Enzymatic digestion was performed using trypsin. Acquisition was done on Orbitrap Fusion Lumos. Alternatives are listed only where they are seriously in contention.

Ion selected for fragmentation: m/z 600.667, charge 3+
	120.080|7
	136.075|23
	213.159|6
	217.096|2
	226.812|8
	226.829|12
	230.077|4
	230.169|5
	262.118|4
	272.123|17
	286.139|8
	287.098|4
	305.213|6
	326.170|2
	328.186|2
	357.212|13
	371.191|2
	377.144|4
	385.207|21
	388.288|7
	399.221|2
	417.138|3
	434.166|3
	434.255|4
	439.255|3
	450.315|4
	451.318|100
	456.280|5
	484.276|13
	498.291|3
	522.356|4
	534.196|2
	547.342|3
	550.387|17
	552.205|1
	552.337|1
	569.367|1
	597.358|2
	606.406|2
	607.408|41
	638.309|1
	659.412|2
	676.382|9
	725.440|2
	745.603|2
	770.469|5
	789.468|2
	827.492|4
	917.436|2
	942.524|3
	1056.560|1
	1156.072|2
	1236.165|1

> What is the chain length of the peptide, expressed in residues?
Length: 14 residues.

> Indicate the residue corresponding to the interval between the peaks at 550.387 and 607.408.
Subtraction gives 57.021, which matches the residue mass of glycine (G) (57.021).

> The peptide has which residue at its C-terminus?
Lysine (K).

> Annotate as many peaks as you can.
y1 (451.318), y2 (550.387), y3 (607.408), y4 (770.469), y5 (827.492), y6 (942.524), y7 (1056.560), b3 (272.123), b4 (385.207), b5 (484.276), b6 (597.358), a4 (357.212), a5 (456.280), a6 (569.367), internal IV (213.159), internal ND (230.077), internal FN (262.118), internal GDI (286.139), internal NDG (287.098), internal DIV (328.186), internal FND (377.144), internal FNDG (434.166), immonium F (120.080), immonium Y (136.075), tag ion (305.213)

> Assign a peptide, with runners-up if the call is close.
* VGDIVIFNDGYGVK[TMTpro], probability 99%